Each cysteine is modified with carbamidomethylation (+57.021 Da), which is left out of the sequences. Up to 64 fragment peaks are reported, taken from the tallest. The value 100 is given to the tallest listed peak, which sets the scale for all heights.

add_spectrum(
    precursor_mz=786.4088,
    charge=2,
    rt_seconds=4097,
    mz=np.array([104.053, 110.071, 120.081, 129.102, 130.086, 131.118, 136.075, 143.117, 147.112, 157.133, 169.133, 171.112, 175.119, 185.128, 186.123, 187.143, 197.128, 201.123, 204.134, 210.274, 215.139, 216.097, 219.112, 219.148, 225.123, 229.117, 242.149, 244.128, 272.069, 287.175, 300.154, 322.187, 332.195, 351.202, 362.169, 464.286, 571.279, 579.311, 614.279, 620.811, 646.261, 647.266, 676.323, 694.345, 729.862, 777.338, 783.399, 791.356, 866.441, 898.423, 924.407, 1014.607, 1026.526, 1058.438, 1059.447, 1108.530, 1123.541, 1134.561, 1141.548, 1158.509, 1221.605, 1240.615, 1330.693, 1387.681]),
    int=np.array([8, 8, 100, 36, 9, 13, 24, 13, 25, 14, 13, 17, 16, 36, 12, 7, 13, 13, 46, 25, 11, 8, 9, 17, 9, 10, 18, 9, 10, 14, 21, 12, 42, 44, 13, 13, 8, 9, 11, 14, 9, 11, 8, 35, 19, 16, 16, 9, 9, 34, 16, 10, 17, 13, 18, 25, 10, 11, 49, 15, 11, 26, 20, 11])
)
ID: LAFVDKDGFDIFGK (prob. 99%)
Calculated mass: 1570.8031 Da
Error: -0.1 ppm
Explained intensity: 62%
Bonds covered: 12 of 13
Order not fixed by the main ion series: G8-F9
Peak annotations:
120.08	immonium F
1141.55	y10
204.13	y2
351.20	y3
332.20	b3
185.13	b2
129.10	y1-H2O
694.35	y12++
898.42	y8
1240.62	y11
1108.53	b10
147.11	y1
729.86	y13++
1026.53	y9
783.40	y7
620.81	y11++
157.13	a2
362.17	int. FVD
464.29	y4
201.12	int. DI-CO
186.12	y2-H2O
1221.61	b11
1387.68	y12
1123.54	y10-H2O
229.12	int. DI
219.11	int. AF
579.31	y5
244.13	int. DK
130.09	y1-NH3
676.32	b12-NH3++
571.28	y10++

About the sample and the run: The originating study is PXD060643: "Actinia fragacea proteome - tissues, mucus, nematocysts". Sample from Actinia fragacea. Experimental condition: material: nematocysts; extract: SDT buffer protein extract, trypsin digest. Cleavage enzyme: trypsin. MS/MS acquired on Q Exactive HF.